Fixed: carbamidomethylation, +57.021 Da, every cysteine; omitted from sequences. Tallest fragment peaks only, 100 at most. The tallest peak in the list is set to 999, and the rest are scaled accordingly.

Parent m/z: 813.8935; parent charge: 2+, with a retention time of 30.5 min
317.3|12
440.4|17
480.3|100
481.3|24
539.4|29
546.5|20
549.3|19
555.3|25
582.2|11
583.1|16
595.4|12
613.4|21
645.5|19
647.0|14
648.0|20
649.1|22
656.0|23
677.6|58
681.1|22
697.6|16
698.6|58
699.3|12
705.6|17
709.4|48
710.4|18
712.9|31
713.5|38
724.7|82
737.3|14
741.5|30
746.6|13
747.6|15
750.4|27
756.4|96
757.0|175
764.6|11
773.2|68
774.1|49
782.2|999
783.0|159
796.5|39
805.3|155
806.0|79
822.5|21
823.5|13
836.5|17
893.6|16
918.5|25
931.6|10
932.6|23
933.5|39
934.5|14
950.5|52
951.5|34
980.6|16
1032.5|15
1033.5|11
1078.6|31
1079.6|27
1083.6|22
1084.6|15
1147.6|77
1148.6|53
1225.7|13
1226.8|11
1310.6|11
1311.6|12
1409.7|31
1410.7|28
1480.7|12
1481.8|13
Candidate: DSAGAM[+15.9949]KQINDYVAK
Probability correct: 99%
Chemical formula: C68H111N19O25S | Calculated monoisotopic mass: 1625.7719 Da | Explained intensity: 25% | Backbone bonds with an ion: 13 of 14 | From protein: Plasma serine protease inhibitor (SERPINA5, P05154) | Protein positions: 164-178 | Observed mass: 1625.772 Da
Marked peaks: y3 = 317.3; y4 = 480.3; y4 isotope = 481.3; y5 = 595.4; y10++ = 613.4; y11++ = 649.1; y6 = 709.4; y6 isotope = 710.4; y13++ = 712.9; y14++ = 756.4; y7 = 822.5; y7 isotope = 823.5; b9 = 918.5; y8-H2O = 932.6; y8-NH3 = 933.5; y8-NH3 isotope = 934.5; y8 = 950.5; y8 isotope = 951.5; y9 = 1078.6; b11 = 1147.6; b11 isotope = 1148.6; b12 = 1310.6; b13 = 1409.7; b13 isotope = 1410.7; b14 = 1480.7; b14 isotope = 1481.8

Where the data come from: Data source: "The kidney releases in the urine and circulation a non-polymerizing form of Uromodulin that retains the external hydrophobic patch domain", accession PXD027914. The biological material was derived from Homo sapiens. Recorded for this sample: method: Orbitrap Fusion Lumos, trypsin digest, CID. Digested with trypsin. Ions fragmented via CID. Expect fragment mass errors of up to 0.5 m/z.